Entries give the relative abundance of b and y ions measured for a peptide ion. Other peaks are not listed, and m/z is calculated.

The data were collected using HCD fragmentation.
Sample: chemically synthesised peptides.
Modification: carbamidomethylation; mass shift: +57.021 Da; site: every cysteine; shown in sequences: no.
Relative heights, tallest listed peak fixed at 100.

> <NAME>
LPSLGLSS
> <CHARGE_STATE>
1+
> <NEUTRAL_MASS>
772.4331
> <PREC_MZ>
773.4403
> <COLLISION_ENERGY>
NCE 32
No.;m/z (Th);rel. int. %;annotation
1;193.082;10.0;y2
2;211.144;35.0;b2
3;298.176;80.0;b3
4;411.260;24.0;b4
5;468.282;100.0;b5
6;581.366;39.0;b6
7;660.356;46.0;y7
8;668.398;19.0;b7
END

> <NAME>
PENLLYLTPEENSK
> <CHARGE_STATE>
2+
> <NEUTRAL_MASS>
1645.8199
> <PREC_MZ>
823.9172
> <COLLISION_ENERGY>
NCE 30
No.;m/z (Th);rel. int. %;annotation
1;147.113;2.0;y1
2;227.103;35.0;b2
3;234.145;5.0;y2
4;341.146;79.0;b3
5;348.188;14.0;y3
6;454.230;54.0;b4
7;477.230;13.0;y4
8;567.314;21.0;b5
9;606.273;4.0;y5
10;703.326;100.0;y6
11;730.377;13.0;b6
12;804.373;51.0;y7
13;843.461;4.0;b7
14;917.457;39.0;y8
15;944.509;2.0;b8
16;1080.521;66.0;y9
17;1193.605;27.0;y10
18;1306.689;6.0;y11
19;1420.732;7.0;y12
20;1549.774;2.0;y13
END

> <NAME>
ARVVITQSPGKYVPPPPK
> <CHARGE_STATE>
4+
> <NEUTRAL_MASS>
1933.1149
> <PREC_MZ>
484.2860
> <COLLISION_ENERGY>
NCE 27
No.;m/z (Th);rel. int. %;annotation
1;147.113;4.0;y1
2;219.639;4.0;y4(2+)
3;228.146;1.0;b2
4;244.166;9.0;y2
5;268.166;51.0;y5(2+)
6;320.711;10.0;b6(2+)
7;327.214;3.0;b3
8;341.218;37.0;y3
9;360.546;1.0;y10(3+)
10;384.740;3.0;b7(2+)
11;426.282;32.0;b4
12;428.256;8.0;b8(2+)
13;438.271;47.0;y4
14;463.279;2.0;y8(2+)
15;491.790;2.0;y9(2+)
16;535.324;94.0;y5
17;539.366;42.0;b5
18;540.316;34.0;y10(2+)
19;569.341;16.0;b11(2+)
20;583.832;36.0;y11(2+)
21;634.392;3.0;y6
22;640.414;9.0;b6
23;647.861;10.0;y12(2+)
24;650.872;100.0;b12(2+)
25;698.385;17.0;y13(2+)
26;700.406;28.0;b13(2+)
27;754.927;3.0;y14(2+)
28;768.473;14.0;b7
29;797.456;4.0;y7
30;855.505;19.0;b8
31;1009.579;3.0;b10
32;1079.625;3.0;y10
33;1137.674;2.0;b11
END